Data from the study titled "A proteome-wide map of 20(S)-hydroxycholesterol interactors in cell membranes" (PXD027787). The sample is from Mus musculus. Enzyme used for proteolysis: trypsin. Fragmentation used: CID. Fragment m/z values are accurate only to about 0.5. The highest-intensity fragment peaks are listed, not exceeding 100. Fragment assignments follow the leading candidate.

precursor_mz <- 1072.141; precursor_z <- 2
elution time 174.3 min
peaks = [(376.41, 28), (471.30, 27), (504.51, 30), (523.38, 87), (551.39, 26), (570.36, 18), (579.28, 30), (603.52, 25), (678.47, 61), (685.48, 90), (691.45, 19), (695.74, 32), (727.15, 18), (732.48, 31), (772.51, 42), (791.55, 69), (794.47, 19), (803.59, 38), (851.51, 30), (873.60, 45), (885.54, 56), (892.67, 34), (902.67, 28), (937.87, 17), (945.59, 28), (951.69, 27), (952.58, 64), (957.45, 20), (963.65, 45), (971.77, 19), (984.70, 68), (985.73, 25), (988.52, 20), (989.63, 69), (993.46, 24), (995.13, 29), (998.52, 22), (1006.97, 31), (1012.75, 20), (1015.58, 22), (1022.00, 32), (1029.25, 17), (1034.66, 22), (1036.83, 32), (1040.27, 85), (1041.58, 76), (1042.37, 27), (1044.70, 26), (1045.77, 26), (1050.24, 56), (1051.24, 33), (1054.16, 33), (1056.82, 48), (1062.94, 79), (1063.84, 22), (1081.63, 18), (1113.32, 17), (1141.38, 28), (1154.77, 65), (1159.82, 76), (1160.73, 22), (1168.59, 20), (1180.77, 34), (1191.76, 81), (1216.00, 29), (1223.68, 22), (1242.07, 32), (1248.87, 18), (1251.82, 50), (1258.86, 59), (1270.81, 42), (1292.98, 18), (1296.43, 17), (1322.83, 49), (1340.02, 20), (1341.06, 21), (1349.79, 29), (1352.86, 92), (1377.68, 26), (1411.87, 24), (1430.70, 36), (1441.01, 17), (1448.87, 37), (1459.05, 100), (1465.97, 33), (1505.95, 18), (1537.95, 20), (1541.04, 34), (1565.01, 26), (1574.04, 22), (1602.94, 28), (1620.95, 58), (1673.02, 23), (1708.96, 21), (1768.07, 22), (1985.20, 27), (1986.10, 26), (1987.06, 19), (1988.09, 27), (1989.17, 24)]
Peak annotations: 376.41 (y1), 504.51 (y2), 603.52 (y3), 732.48 (y4), 803.59 (y5), 902.67 (y6), 989.63 (y7), 1159.82 (y9), 1258.86 (y10), 1459.05 (y12), 1574.04 (y13), 1673.02 (y14), 471.30 (b2), 570.36 (b3), 685.48 (b4), 772.51 (b5), 885.54 (b6), 984.70 (b7), 1041.58 (b8), 1154.77 (b9), 1411.87 (b12), 1541.04 (b13), 1768.07 (b15), 1322.83 (b11-18), 1062.94 (prec-18^2+), 985.73 (b7 13C), 1160.73 (y9 13C)
Putative peptide: [+229.1629]-LQVDSLVGLSVAEVQK[+229.1629] - 99%
Chemical formula: C90[13C]8H169N21[15N]2O29
Cleavages seen: 14 of 15
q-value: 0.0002
Protein match: Mesothelin (Msln, Q61468)
Taxon: Mus musculus
Measured neutral mass: 2142.267 Da
Order not fixed by the main ion series: L1-Q2